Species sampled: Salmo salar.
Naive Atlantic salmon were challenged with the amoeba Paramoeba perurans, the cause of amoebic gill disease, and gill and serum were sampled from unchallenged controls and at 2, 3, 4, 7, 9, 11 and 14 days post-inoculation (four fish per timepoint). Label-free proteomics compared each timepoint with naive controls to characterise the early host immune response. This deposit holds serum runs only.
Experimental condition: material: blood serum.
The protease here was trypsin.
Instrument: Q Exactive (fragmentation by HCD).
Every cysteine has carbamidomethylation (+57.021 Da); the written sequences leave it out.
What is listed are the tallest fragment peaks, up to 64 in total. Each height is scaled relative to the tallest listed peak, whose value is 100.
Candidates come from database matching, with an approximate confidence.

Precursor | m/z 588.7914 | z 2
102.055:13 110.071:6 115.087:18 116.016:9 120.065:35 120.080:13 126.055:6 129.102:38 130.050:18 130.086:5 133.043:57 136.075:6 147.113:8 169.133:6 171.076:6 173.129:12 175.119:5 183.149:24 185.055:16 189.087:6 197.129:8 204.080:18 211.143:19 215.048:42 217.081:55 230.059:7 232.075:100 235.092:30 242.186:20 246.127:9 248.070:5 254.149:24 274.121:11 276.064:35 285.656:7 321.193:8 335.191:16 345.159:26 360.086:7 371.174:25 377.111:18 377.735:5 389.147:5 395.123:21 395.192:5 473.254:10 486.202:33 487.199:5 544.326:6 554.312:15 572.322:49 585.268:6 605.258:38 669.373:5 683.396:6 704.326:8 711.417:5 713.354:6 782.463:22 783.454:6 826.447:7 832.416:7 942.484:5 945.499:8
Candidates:
#1 ACIKVPLCDT (0.99)
Modified residues: only the fixed ones; Molecular formula: C49H85N13O16S2; Error: +0.3 ppm; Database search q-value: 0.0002; From protein: Properdin (LOC106566833, A0A1S3LII4); Position in protein: 438-447; Species: Salmo salar
Marked peaks:
102.055 13 y1-H2O
110.071 6 none
115.087 18 none
116.016 9 none
120.065 35 y1
120.080 13 none
126.055 6 none
129.102 38 none
130.050 18 none
130.086 5 none
133.043 57 Imm-C(cam)
136.075 6 none
147.113 8 none
169.133 6 int(VP-CO)
171.076 6 none
173.129 12 none
175.119 5 none
183.149 24 int(PL-CO)
185.055 16 none
189.087 6 none
197.129 8 int(VP)
204.080 18 a2
211.143 19 int(PL)
215.048 42 none
217.081 55 y2-H2O
230.059 7 none
232.075 100 b2
235.092 30 y2
242.186 20 int(IK)
246.127 9 int(CI-CO)
248.070 5 int(CD-CO)
254.149 24 none
274.121 11 int(CI)
276.064 35 int(CD)
285.656 7 none
321.193 8 none
335.191 16 b6^2
345.159 26 b3
360.086 7 none
371.174 25 int(PLC)
377.111 18 y3-H2O
377.735 5 none
389.147 5 int(LCD)
395.123 21 y3
395.192 5 none
473.254 10 b4
486.202 33 int(PLCD)
487.199 5 none
544.326 6 a5
554.312 15 b5-H2O
572.322 49 b5
585.268 6 none
605.258 38 y5
669.373 5 b6
683.396 6 none
704.326 8 y6
711.417 5 none
713.354 6 none
782.463 22 b7
783.454 6 none
826.447 7 none
832.416 7 y7
942.484 5 b8
945.499 8 y8